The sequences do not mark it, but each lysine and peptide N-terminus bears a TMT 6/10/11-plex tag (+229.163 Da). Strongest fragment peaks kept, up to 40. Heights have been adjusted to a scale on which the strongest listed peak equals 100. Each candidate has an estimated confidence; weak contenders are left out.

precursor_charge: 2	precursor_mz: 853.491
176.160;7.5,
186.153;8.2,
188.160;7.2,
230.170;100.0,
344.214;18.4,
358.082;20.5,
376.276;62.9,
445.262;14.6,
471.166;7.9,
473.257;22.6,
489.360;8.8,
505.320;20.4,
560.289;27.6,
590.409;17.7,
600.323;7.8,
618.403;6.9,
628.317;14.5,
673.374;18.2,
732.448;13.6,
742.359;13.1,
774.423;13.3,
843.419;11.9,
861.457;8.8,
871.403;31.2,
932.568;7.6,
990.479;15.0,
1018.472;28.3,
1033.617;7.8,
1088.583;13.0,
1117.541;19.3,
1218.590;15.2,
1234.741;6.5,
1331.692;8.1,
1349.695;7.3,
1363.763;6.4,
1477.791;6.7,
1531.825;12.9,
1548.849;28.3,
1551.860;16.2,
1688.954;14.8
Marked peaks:
376.28  y1 +K
505.32  y2 +E
618.40  y3 +L
732.45  y4 +N
932.57  y6 +SL
1033.62  y7 +T
344.21  b1 +N
473.26  b2 +E
560.29  b3 +S
673.37  b4 +L
774.42  b5 +T
861.46  b6 +S
1088.58  b8 +LN
445.26  a2
230.17  whole tag
Proposed peptide: NESLTSLNLEK
Reliability: 0.99
Modifications: only the fixed ones | Molecular formula: C68[13C]8H130N16[15N]2O25 | Calculated mass: 1704.9664 Da | Intensity explained: 51% | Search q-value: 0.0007 | Protein match: Protein FAM162A (FAM162A, A0A8C0Z4J8) | Precursor neutral mass: 1704.967 Da

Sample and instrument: organism=Canis lupus familiaris. Conditions of this sample: strain: MDCK-II. Digestion of the proteins employed trypsin. Instrument for these spectra: Orbitrap Fusion Lumos.